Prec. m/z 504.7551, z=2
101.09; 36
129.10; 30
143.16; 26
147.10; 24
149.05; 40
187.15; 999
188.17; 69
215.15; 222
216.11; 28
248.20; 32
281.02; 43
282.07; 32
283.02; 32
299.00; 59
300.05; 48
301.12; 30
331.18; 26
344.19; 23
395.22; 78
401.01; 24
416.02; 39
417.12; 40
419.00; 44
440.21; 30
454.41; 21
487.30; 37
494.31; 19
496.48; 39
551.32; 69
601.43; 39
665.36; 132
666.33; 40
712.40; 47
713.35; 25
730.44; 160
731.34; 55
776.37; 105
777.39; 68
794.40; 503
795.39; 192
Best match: TIENGVM[Oxidation]TK - almost certain, 99%
Modifications: oxidation on M7 | Mass error: -0.1 ppm | Explained intensity: 71% | Cleavages seen: 8 of 8 | Protein match: Isocitrate dehydrogenase [NADP] (Ccel_2576, B8I6R2) | Position in protein: 363-371 | Taxon: Ruminiclostridium cellulolyticum | Neutral mass: 1007.496 Da | Order taken from the database: none
Fragment annotation:
  129.10 y1-H2O
  147.10 y1
  187.15 a2
  215.15 b2
  248.20 y2
  344.19 b3
  395.22 y3
  440.21 b4-H2O
  454.41 y8(2+)
  487.30 a5
  494.31 y4
  551.32 y5
  665.36 y6
  666.33 y6 iso1
  776.37 y7-H2O
  794.40 y7
  795.39 y7 iso1

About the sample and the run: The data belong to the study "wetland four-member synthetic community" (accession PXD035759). Sample conditions: organism: Ruminiclostridium cellulolyticum + Desulfovibrio vulgaris + Methanospirillum hungatei + Methanosaeta concilii; strain: H10 + Hildenborough + JF-1 + GP6; material: cells (quad-culture cell pellet); medium: modified VM medium with 10 g/L cellulose. Proteins were subjected to digestion with trypsin. Instrument: LTQ Orbitrap Elite; fragmentation: HCD. MS2 resolution: low (0.5 m/z tolerance).